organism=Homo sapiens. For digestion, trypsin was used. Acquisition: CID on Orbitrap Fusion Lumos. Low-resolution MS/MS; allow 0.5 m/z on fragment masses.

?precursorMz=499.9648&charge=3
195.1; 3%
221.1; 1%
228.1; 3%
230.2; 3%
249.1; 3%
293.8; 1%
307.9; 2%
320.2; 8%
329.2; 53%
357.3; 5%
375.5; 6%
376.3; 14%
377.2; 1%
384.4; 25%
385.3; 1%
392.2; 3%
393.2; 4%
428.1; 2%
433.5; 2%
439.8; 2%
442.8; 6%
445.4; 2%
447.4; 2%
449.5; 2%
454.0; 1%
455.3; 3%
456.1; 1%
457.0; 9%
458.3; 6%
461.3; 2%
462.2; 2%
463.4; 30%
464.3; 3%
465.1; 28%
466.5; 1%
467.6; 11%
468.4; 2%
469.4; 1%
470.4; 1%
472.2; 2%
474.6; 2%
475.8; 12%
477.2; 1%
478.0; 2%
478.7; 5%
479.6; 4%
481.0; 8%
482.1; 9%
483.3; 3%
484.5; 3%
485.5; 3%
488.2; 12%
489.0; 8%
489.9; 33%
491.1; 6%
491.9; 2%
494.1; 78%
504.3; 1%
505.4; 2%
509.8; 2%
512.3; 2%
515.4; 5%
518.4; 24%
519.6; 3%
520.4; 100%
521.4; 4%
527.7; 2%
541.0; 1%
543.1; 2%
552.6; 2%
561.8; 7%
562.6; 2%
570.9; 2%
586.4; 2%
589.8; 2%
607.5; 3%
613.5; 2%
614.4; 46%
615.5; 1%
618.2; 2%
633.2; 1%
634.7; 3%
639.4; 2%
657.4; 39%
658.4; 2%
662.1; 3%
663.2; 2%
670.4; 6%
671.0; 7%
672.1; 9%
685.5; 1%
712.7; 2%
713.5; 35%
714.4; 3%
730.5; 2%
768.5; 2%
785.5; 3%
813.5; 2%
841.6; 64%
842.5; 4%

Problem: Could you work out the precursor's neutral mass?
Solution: 1496.873 Da, obtained as 3 × (m/z − 1.00728).

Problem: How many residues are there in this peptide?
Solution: Residues: 10.

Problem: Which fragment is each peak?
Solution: b1 or y4++ 329.2; b5++ 357.3; y1 376.3; y1 iso1 377.2; y5-H2O++ 384.4; y6++ 442.8; y2-H2O 445.4; b2 458.3; y2 463.4; y2 iso1 464.3; b7-H2O++ 481.0; b7++ 489.9; precursor-H2O+++ 494.1; b3 515.4; b8++ 518.4; y3 520.4; y3 iso1 521.4; b4 614.4; b4 iso1 615.5; y4 657.4; y4 iso1 658.4; b5 713.5; b5 iso1 714.4; y5 785.5; b6 841.6; b6 iso1 842.5

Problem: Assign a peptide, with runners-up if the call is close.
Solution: (tmt)-VEGVVQHGSK(tmt)
Chance of being right: 99%

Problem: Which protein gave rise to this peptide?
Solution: Integrator complex subunit 7 (INTS7, Q9NVH2), residues 831 to 840.

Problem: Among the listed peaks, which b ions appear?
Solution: b2, b3, b4, b5, b6, b7 and b8.

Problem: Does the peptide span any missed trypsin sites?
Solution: No missed cleavages.